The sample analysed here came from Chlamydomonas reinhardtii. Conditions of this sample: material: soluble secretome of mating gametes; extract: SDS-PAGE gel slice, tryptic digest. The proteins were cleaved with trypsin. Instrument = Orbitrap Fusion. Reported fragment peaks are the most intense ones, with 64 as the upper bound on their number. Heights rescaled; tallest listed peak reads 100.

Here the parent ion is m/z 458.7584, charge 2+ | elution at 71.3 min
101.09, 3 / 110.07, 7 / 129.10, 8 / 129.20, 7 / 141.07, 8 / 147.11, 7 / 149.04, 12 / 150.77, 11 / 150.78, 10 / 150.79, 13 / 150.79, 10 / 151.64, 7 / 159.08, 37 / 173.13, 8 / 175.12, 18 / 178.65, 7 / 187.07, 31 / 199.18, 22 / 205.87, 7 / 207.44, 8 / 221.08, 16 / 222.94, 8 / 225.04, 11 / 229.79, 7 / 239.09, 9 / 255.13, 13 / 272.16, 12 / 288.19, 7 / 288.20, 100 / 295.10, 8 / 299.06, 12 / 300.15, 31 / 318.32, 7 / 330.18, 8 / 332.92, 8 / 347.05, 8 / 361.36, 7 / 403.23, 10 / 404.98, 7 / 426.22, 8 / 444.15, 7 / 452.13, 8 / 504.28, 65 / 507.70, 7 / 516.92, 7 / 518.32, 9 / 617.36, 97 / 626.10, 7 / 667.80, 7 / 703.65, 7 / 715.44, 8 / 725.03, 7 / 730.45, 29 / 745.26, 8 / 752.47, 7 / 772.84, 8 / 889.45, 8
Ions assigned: 175.12 y1 +R; 288.20 y2 +L; 403.23 y3 +D; 504.28 y4 +T; 617.36 y5 +I; 730.45 y6 +L; 187.07 b2 +DA; 300.15 b3 +L; 159.08 a2; 272.16 a3
Suggested sequence: DALITDLR
Assignment confidence: confident
Molecular formula: C39H69N11O14 | Theoretical neutral mass: 915.5025 Da | Precursor error: -0.3 ppm | Share of listed intensity explained: 51% | Cleavages seen: 6 of 7 | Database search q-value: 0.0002 | From protein: Uncharacterized protein (CHLRE_17g720450v5, A0A2K3CQA7) | Protein positions: 904-911 | Species: Chlamydomonas reinhardtii | Precursor neutral mass: 915.502 Da | Residues the ladder does not order: D1-A2